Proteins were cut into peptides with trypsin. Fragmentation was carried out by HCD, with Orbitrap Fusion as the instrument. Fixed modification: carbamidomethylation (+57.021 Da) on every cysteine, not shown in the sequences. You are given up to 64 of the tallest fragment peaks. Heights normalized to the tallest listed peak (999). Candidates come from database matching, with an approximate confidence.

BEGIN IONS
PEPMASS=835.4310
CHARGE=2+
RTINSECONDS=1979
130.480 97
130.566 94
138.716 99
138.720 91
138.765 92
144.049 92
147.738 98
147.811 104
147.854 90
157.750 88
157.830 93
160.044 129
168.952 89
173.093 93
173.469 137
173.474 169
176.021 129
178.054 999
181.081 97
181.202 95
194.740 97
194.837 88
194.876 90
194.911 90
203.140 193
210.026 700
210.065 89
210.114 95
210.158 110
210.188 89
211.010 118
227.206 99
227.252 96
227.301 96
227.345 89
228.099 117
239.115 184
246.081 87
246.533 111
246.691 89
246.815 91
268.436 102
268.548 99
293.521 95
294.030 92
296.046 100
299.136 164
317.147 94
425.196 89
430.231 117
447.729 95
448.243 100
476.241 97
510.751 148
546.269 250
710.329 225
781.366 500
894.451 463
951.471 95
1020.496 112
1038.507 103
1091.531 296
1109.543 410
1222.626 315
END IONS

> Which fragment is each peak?
* 203.140 = y2
* 239.115 = b2
* 317.147 = int. SGTA
* 425.196 = b3
* 430.231 = y5-H2O
* 447.729 = b8^2+
* 448.243 = y5
* 476.241 = b9^2+
* 510.751 = b10-H2O^2+
* 546.269 = b11-H2O^2+
* 710.329 = b6
* 781.366 = b7
* 894.451 = b8
* 951.471 = b9
* 1020.496 = b10-H2O
* 1038.507 = b10
* 1091.531 = b11-H2O
* 1109.543 = b11
* 1222.626 = b12

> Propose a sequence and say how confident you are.
THWDGLAIGSAISGTAL
Estimated probability: 99%
Alternative assignments: n/a

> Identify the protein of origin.
Glutamate synthase (NADPH) large chain (KsCSTR_24380, Q1Q3W5, Kuenenia stuttgartiensis), residues 131 to 147.

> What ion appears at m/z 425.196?
Ion: b3. m/z: 425.196. Corresponds to the first 3 residues (THW), charge 1+.

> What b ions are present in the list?
b2, b3, b6, b7, b8, b9, b10, b11 and b12.

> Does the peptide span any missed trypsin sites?
Missed sites: 0.